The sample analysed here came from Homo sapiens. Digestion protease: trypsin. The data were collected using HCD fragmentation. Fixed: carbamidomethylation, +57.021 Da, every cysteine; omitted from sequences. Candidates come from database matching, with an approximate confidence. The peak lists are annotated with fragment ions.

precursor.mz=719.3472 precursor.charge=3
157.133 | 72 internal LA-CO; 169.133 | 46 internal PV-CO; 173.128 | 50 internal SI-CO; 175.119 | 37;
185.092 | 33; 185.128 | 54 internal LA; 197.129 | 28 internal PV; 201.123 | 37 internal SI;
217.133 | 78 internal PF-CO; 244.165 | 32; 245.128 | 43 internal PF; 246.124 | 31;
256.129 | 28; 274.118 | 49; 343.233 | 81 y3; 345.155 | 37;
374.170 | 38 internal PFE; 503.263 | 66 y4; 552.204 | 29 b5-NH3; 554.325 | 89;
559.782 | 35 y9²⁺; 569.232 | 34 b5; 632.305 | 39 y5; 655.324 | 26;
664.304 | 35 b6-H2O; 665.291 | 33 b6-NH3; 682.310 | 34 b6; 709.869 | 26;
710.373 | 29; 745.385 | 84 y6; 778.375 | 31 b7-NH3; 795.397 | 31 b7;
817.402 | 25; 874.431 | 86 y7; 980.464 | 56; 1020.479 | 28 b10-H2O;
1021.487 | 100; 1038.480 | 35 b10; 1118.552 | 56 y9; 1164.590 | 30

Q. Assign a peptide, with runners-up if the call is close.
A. QSEHSILAGDPFELECPVK (0.99)

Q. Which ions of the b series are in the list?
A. b5, b6, b7 and b10.

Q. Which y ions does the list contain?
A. y3, y4, y5, y6, y7 and y9.

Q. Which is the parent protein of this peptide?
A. B- and T-lymphocyte attenuator (BTLA, Q7Z6A9), residues 43 to 61.

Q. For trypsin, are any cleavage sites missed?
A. No site was missed.